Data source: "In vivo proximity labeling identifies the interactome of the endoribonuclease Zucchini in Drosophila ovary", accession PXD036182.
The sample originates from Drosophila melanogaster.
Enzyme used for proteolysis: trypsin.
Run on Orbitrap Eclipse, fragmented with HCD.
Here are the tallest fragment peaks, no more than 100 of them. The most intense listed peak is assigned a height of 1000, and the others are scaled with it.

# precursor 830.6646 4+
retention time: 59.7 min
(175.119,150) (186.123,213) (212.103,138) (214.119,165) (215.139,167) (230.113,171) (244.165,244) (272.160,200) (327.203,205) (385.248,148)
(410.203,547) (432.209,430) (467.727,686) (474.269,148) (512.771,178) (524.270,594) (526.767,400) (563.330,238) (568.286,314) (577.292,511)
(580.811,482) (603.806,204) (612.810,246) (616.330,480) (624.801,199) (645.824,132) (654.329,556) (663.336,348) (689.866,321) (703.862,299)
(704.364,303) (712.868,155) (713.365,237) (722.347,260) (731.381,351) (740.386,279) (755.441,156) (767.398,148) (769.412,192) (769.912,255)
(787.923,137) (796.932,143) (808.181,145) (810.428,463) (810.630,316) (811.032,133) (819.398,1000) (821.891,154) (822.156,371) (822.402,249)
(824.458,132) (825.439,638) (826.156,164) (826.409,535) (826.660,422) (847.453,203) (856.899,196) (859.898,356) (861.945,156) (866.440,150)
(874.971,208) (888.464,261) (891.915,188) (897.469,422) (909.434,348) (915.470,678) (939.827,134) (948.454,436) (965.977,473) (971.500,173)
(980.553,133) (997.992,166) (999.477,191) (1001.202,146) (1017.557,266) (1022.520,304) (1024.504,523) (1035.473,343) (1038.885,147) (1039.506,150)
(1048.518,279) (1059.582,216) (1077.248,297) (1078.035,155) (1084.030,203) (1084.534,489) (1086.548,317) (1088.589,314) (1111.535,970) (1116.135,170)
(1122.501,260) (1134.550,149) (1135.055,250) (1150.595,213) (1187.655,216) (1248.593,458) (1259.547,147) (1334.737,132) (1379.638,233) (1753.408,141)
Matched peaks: 175.119 [y1 +R], 563.330 [y4 +QFL], 866.440 [y7 +TSD], 1024.504 [y9 +GT], 1111.535 [y10 +S], 1248.593 [y11 +H], 624.801 [y11++], 1379.638 [y12 +M], 891.915 [y16++], 948.454 [y17++ +I], 997.992 [y18++ +V], 1048.518 [y19++ +T], 1084.030 [y20++ +A], 1134.550 [y21++ +T], 755.441 [b7], 915.470 [b8 +C[Carbamidomethyl]], 526.767 [b9++ +H], 577.292 [b10++ +T], 612.810 [b11++ +A], 663.336 [b12++ +T], 712.868 [b13++ +V], 769.412 [b14++ +I], 861.945 [b16++ +AN], 897.469 [b17++ +A], 1039.506 [y19-H2O++], 568.286 [b10-H2O++], 603.806 [b11-H2O++], 654.329 [b12-H2O++], 703.862 [b13-H2O++], 888.464 [b17-H2O++], 272.160 [a3], 826.156 [parent-H2O++++], 826.409 [parent-NH3++++], 704.364 [b13-H2O++ isotope], 713.365 [b13++ isotope], 769.912 [b14++ isotope], 826.660 [parent-NH3++++ isotope], 1084.534 [y20++ isotope], 1135.055 [y21++ isotope]
Candidate peptides:
1) EAVRVSIC[Carbamidomethyl]HTATVIANAFMHSGTTSDQFLR - 0.99
Molecular formula: C142H227N43O45S2
Calculated monoisotopic mass: 3318.6238 Da
Backbone bonds with an ion: 17 of 29
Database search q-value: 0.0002
Protein: 26S proteasome non-ATPase regulatory subunit 1 (Rpn2, Q9V3P6)
Measured neutral mass: 3318.629 Da
Stretches of unproven order: E1-I7, A15-N16, G22-T23, T24-D26, Q27-L29